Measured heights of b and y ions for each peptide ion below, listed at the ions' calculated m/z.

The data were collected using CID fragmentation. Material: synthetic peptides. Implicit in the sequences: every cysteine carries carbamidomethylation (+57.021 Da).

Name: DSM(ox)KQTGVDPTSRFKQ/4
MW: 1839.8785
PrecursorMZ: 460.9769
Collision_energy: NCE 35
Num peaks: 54
138.089 1 y_2^2
147.076 1 y_1
193.452 1 y_4^3
203.066 5 b_2
222.462 1 y_5^3
239.602 1 b_4^2
256.145 1 y_6^3
275.171 1 y_2
288.496 2 y_7^3
289.674 2 y_4^2
303.631 3 b_5^2
326.838 4 y_8^3
333.190 1 y_5^2
350.102 5 b_3
354.155 9 b_6^2
359.861 4 y_9^3
378.868 2 y_10^3
382.666 6 b_7^2
383.714 2 y_6^2
412.551 7 y_11^3
422.240 1 y_3
432.200 100 b_8^2
432.240 100 y_7^2
455.237 1 y_12^3
473.889 1 b_13^3
478.197 2 b_4
489.713 52 b_9^2
489.754 52 y_8^2
497.935 8 y_13^3
522.912 2 b_14^3
538.240 3 b_10^2
539.288 28 y_9^2
546.947 21 y_14^3
565.610 11 b_15^3
567.799 21 y_10^2
575.958 3 y_15^3
578.341 2 y_4
606.255 6 b_5
618.323 18 y_11^2
632.280 3 b_12^2
665.373 1 y_5
682.352 1 y_12^2
707.303 2 b_6
710.330 1 b_13^2
746.399 1 y_13^2
764.324 2 b_7
766.421 1 y_6
819.917 1 y_14^2
863.393 1 b_8
863.433 1 y_15^2
863.473 1 y_7
978.420 1 b_9
978.500 1 y_8
1235.638 1 y_11

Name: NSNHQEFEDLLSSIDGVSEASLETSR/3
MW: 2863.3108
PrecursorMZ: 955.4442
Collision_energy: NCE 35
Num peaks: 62
303.166 2 y_5^2
316.125 1 b_3
346.682 5 y_6^2
363.199 12 y_3
382.201 1 y_7^2
429.180 5 b_7^2
446.722 2 y_8^2
453.184 5 b_4
490.238 9 y_9^2
492.241 28 y_4
551.215 3 b_9^2
568.283 3 y_11^2
581.243 8 b_5
605.325 22 y_5
607.757 8 b_10^2
625.797 6 y_12^2
664.299 10 b_11^2
682.339 6 y_13^2
692.357 39 y_6
707.815 10 b_12^2
710.285 10 b_6
725.855 12 y_14^2
751.331 11 b_13^2
763.394 45 y_7
769.371 11 y_15^2
807.873 11 b_14^2
857.354 12 b_7
865.387 47 b_15^2
882.455 23 y_17^2
892.437 53 y_8
939.968 12 y_18^2
943.432 78 b_17^2
979.469 62 y_9
986.948 20 b_18^2
1051.469 34 b_19^2
1078.024 14 y_20^2
1078.537 21 y_10
1086.988 38 b_20^2
1101.423 11 b_9
1130.504 43 b_21^2
1135.559 34 y_11
1187.046 70 b_22^2
1206.574 10 y_22^2
1214.507 13 b_10
1250.586 46 y_12
1251.567 100 b_23^2
1275.104 6 y_23^2
1302.091 28 b_24^2
1327.591 8 b_11
1345.607 18 b_25^2
1363.670 10 y_13
1375.641 7 y_25^2
1414.623 4 b_12
1450.702 10 y_14
1501.655 1 b_13
1537.734 7 y_15
1614.740 4 b_14
1650.818 2 y_16
1729.766 2 b_15
1763.902 5 y_17
1786.788 1 b_16
1885.856 2 b_17

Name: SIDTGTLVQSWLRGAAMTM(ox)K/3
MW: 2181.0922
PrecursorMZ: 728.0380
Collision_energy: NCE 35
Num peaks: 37
294.148 1 y_2
299.140 1 y_5^2
316.150 3 b_3
363.170 1 y_7^2
395.196 2 y_3
417.198 3 b_4
441.220 2 y_8^2
474.219 2 b_5
497.762 4 y_9^2
526.236 3 y_4
575.267 2 b_6
590.802 6 y_10^2
597.273 5 y_5
634.318 8 y_11^2
668.311 2 y_6
688.351 4 b_7
698.347 10 y_12^2
747.881 21 y_13^2
757.902 2 b_14^2
787.420 3 b_8
793.420 2 b_15^2
804.423 12 y_14^2
854.947 12 y_15^2
881.433 2 y_8
894.459 2 b_17^2
915.478 3 b_9
933.982 19 y_17^2
991.495 100 y_18^2
994.517 2 y_9
1002.510 2 b_10
1018.501 3 b_19^2
1180.597 2 y_10
1188.589 1 b_11
1267.629 1 y_11
1301.674 1 b_12
1585.833 1 b_15
1656.870 1 b_16

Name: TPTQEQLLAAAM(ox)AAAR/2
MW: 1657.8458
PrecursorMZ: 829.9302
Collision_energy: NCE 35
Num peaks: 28
246.156 1 y_2
300.155 1 b_3
317.193 3 y_3
388.230 5 y_4
428.214 3 b_4
431.234 1 y_9^2
535.266 12 y_5
557.257 9 b_5
606.303 27 y_6
677.340 44 y_7
685.315 10 b_6
748.377 59 y_8
779.406 7 y_15^2
798.399 100 b_7
861.461 44 y_9
911.483 16 b_8
974.545 23 y_10
982.520 11 b_9
1053.557 11 b_10
1102.604 23 y_11
1124.595 6 b_11
1231.646 17 y_12
1271.630 3 b_12
1342.667 3 b_13
1359.705 4 y_13
1413.704 4 b_14
1460.753 4 y_14
1484.741 2 b_15

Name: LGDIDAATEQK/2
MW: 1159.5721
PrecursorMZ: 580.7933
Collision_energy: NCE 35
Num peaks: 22
171.113 2 b_2
275.171 7 y_2
286.140 35 b_3
324.172 1 y_6^2
381.685 1 y_7^2
399.224 12 b_4
404.214 7 y_3
438.227 1 y_8^2
505.262 32 y_4
514.251 21 b_5
524.251 2 y_10^2
576.299 1 y_5
585.288 1 b_6
647.336 40 y_6
656.325 15 b_7
757.373 5 b_8
762.363 100 y_7
875.447 18 y_8
886.415 6 b_9
990.474 17 y_9
1014.474 6 b_10
1047.495 13 y_10

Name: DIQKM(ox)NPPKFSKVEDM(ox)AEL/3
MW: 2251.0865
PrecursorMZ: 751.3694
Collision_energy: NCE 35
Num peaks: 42
229.118 5 b_2
243.140 15 b_4^2
261.145 6 y_2
332.182 4 y_3
357.177 11 b_3
422.205 6 b_7^2
479.217 12 y_4
485.272 13 b_4
519.245 4 y_9^2
534.779 6 b_9^2
592.779 7 y_10^2
594.244 12 y_5
608.313 23 b_10^2
632.307 26 b_5
651.829 23 b_11^2
656.826 20 y_11^2
705.353 19 y_12^2
715.877 56 b_12^2
723.287 35 y_6
753.879 6 y_13^2
765.411 32 b_13^2
810.901 12 y_14^2
822.355 13 y_7
829.932 63 b_14^2
843.403 6 b_7
884.418 41 y_15^2
887.446 100 b_15^2
940.456 7 b_8
948.466 49 y_16^2
950.450 7 y_8
960.963 26 b_16^2
996.482 82 b_17^2
1012.495 36 y_17^2
1037.482 18 y_9
1061.003 65 b_18^2
1068.551 3 b_9
1184.550 12 y_10
1215.619 2 b_10
1302.651 2 b_11
1312.645 2 y_11
1409.698 2 y_12
1529.814 1 b_13